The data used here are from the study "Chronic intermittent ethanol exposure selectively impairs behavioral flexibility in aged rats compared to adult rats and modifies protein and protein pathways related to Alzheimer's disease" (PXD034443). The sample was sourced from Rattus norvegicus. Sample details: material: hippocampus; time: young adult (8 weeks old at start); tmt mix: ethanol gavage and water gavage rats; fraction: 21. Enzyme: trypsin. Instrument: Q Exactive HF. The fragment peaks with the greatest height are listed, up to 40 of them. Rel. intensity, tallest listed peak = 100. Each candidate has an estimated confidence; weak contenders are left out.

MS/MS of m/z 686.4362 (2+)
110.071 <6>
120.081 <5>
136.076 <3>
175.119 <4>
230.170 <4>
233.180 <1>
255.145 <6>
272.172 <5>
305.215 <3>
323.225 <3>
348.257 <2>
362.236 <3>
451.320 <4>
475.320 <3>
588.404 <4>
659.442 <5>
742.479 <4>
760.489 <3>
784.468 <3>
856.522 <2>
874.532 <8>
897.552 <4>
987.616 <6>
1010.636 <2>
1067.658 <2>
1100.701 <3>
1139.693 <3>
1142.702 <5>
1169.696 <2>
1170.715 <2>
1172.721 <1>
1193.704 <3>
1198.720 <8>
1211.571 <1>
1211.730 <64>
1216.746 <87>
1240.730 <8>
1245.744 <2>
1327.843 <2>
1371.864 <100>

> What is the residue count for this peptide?
10 residues.

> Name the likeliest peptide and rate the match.
(tmtpro)-GLLATNLLPR
ID confidence: 0.99

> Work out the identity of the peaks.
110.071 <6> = none
120.081 <5> = none
136.076 <3> = none
175.119 <4> = y1+
230.170 <4> = none
233.180 <1> = none
255.145 <6> = y2-NH3+
272.172 <5> = y2+
305.215 <3> = tag ion
323.225 <3> = none
348.257 <2> = none
362.236 <3> = b1+
451.320 <4> = none
475.320 <3> = b2+
588.404 <4> = b3+
659.442 <5> = b4+
742.479 <4> = b5-H2O+
760.489 <3> = b5+
784.468 <3> = y7+
856.522 <2> = b6-H2O+
874.532 <8> = b6+
897.552 <4> = y8+
987.616 <6> = b7+
1010.636 <2> = y9+
1067.658 <2> = none
1100.701 <3> = b8+
1139.693 <3> = none
1142.702 <5> = none
1169.696 <2> = none
1170.715 <2> = none
1172.721 <1> = none
1193.704 <3> = none
1198.720 <8> = none
1211.571 <1> = none
1211.730 <64> = none
1216.746 <87> = none
1240.730 <8> = none
1245.744 <2> = none
1327.843 <2> = none
1371.864 <100> = precursor+

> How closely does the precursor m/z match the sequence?
The error is +0.6 ppm, given a calculated m/z of 686.4358.